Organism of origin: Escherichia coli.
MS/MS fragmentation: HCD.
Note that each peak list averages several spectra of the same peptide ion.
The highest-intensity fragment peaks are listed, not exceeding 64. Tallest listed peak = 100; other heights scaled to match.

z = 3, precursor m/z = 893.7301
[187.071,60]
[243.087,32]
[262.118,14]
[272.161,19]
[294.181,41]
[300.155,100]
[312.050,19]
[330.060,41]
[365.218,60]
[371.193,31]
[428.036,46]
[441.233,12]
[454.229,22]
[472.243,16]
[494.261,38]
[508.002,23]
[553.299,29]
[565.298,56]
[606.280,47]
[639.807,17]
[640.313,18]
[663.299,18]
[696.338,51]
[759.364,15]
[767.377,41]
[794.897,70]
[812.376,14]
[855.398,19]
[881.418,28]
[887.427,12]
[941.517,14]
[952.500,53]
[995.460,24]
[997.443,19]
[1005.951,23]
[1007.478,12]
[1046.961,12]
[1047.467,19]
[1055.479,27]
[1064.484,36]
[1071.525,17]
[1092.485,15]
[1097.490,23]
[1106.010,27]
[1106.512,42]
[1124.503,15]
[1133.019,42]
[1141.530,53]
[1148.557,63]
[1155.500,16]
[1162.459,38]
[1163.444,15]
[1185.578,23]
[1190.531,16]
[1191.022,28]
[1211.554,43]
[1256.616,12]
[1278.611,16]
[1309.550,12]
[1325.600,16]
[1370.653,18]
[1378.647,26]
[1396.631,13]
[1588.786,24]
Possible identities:
#1 DAIATVNKQEDANFS[+79.9663]NNAMAEAFK (99%)
PTMs: phosphorylation on S15 | Molecular formula: C110H172N31O43PS | Calculated monoisotopic mass: 2678.1684 Da | Share of listed intensity explained: 60% | Species: Escherichia coli
Annotation:
  187.071 b2+
  262.118 internal NF
  272.161 a3+
  294.181 y2+
  300.155 b3+
  365.218 y3+
  371.193 b4+
  454.229 b5-H2O+
  472.243 b5+
  494.261 y4+
  553.299 b6-H2O+
  565.298 y5+
  606.280 y11-H3PO4++
  663.299 y12-H3PO4++
  696.338 y6+
  759.364 b14++
  767.377 y7+
  855.398 y23+++
  881.418 y8+
  995.460 y9+
  1005.951 y18-H3PO4++
  1055.479 y19-H3PO4++
  1064.484 y10-H3PO4+
  1106.010 y20-H3PO4++
  1106.512 y20-H3PO4++ isotope
  1141.530 y21-H3PO4++
  1162.459 y10+
  1163.444 y10+ isotope
  1185.578 b11+
  1211.554 y11-H3PO4+
  1256.616 b12+
  1325.600 y12-H3PO4+
  1370.653 b13+
  1396.631 y13-H3PO4+